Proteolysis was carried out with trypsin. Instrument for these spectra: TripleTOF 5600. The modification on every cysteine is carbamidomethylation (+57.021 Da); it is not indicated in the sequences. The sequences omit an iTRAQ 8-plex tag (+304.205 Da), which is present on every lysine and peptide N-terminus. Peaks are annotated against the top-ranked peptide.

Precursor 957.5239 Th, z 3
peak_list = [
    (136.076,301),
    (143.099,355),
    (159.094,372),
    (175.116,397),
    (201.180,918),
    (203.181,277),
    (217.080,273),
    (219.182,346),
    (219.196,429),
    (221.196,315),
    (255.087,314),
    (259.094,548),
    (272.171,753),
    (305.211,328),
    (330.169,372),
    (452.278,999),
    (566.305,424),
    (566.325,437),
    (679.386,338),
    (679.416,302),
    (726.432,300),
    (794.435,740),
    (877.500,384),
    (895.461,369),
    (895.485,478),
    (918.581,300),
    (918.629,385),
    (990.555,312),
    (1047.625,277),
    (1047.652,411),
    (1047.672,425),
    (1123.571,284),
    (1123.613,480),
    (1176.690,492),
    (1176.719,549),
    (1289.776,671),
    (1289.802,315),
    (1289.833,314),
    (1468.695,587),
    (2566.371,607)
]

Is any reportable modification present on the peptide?
None to report.

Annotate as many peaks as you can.
y1 +R (175.116); y2 +P (272.171); y6 (1047.652); y7 +E (1176.690); y8 +L (1289.776); b1 +F (452.278); b2 +N (566.325); b3 +L (679.416); b4 +D (794.435); b5 +T (895.485); b7 +ID (1123.613); b10 +ETD (1468.695); b6-H2O (990.555); int(DT) (217.080); int(EE) (259.094); int(LDT) (330.169); intact tag (305.211)

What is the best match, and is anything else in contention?
- FNLDTIDETDILEETLKPR (99%)

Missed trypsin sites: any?
No missed sites.